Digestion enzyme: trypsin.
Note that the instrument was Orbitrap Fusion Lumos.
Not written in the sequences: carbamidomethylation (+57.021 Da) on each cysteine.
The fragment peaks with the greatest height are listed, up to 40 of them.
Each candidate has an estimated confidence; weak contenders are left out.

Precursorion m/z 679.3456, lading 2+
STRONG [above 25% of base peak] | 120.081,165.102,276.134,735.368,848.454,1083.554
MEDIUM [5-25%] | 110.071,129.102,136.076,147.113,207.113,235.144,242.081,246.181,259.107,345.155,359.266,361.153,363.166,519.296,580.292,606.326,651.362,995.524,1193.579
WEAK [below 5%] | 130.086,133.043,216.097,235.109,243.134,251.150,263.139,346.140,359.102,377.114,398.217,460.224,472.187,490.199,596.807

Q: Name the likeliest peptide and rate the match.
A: FQSFIESCLVK
Match confidence: confident
Not ruled out: -

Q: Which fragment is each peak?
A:
- 120.081: F immonium
- 129.102: y1-H2O
- 130.086: y1-NH3
- 133.043: C(cam) immonium
- 147.113: y1
- 207.113: internal SF-CO
- 216.097: internal QS
- 235.109: internal SF
- 243.134: internal IE
- 246.181: y2
- 259.107: b2-NH3
- 276.134: b2
- 345.155: b3-H2O
- 346.140: b3-NH3
- 359.102: internal ESC-H2O
- 359.266: y3
- 361.153: internal SCL
- 363.166: b3
- 377.114: internal ESC
- 460.224: internal SCLV
- 490.199: internal IESC
- 519.296: y4
- 596.807: y10-H2O^2
- 606.326: y5
- 735.368: y6
- 848.454: y7
- 995.524: y8

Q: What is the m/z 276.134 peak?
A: m/z 276.134 is identified as b2, representing the first 2 residues (FQ), charge 1+.

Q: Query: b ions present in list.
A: b2 and b3.

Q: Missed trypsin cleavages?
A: No, none.